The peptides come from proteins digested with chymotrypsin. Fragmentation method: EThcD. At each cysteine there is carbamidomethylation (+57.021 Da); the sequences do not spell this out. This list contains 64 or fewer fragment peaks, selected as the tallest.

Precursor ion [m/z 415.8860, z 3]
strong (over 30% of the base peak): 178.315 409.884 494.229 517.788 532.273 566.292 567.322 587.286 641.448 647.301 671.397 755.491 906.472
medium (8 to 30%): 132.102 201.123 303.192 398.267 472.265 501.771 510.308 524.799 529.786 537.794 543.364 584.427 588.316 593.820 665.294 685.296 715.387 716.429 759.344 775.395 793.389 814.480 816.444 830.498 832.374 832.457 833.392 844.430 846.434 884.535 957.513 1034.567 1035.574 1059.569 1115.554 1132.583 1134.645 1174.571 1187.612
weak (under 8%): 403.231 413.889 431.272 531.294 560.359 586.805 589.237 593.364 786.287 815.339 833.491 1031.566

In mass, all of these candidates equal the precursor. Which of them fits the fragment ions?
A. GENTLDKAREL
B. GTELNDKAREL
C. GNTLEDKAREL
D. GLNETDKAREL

The answer is C. Counting the matched b, y, c and z ions gives 11 for A, 10 for B, 15 for C and 12 for D.

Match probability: 99%
Labelled peaks:
ion	m/z
y1	132.102
c4	403.231
p-H2O+++	409.884
z4	472.265
c9++	501.771
z9++	529.786
c5	532.273
y9++	537.794
c10++	566.292
z10++	586.805
c6	647.301
z6	715.387
c7	775.395
z7	844.430
c8	846.434
z8	957.513
z9+H	1059.569